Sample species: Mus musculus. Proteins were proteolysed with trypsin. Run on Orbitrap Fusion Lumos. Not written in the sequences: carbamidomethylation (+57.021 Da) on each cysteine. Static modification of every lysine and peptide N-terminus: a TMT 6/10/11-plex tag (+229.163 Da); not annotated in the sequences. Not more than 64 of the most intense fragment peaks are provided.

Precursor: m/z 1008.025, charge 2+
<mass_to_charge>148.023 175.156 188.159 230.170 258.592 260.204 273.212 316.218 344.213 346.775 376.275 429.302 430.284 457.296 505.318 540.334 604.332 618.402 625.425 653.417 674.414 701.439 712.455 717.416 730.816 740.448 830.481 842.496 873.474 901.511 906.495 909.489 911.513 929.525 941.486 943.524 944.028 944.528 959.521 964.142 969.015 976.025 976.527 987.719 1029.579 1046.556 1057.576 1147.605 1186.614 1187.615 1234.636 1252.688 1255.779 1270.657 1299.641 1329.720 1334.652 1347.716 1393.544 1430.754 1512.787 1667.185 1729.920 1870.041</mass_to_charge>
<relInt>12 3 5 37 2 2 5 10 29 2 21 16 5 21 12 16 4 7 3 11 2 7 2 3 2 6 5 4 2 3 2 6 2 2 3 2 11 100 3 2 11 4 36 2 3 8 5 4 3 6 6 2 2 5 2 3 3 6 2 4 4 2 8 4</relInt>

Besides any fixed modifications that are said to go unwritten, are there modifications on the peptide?
Yes, the following: oxidation on M3 and oxidation on M10.

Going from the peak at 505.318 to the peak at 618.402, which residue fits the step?
Peak-to-peak difference 113.084; matches leucine or isoleucine (L/I), residue mass 113.084.

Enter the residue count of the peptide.
It contains 13 residues.

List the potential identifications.
NLM[+15.9949]LSTSEEM[+15.9949]IEK
Conf.: almost certain

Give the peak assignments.
376.275 -> y1, 505.318 -> y2, 618.402 -> y3, 344.213 -> b1, 457.296 -> b2, 604.332 -> b3, 717.416 -> b4, 701.439 -> y4-CH4SO, 830.481 -> y5-CH4SO, 959.521 -> y6-CH4SO, 1046.556 -> y7-CH4SO, 1147.605 -> y8-CH4SO, 1234.636 -> y9-CH4SO, 1347.716 -> y10-CH4SO, 540.334 -> b3-CH4SO, 653.417 -> b4-CH4SO, 740.448 -> b5-CH4SO, 1057.576 -> b8-CH4SO, 1186.614 -> b9-CH4SO, 316.218 -> a1, 429.302 -> a2, 976.025 -> precursor-CH4SO++, 230.170 -> cleaved tag

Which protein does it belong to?
APOBEC1 complementation factor (A1cf, Q5YD48), residues 237 to 249.

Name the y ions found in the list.
y1, y2 and y3.

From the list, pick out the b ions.
b1, b2, b3 and b4.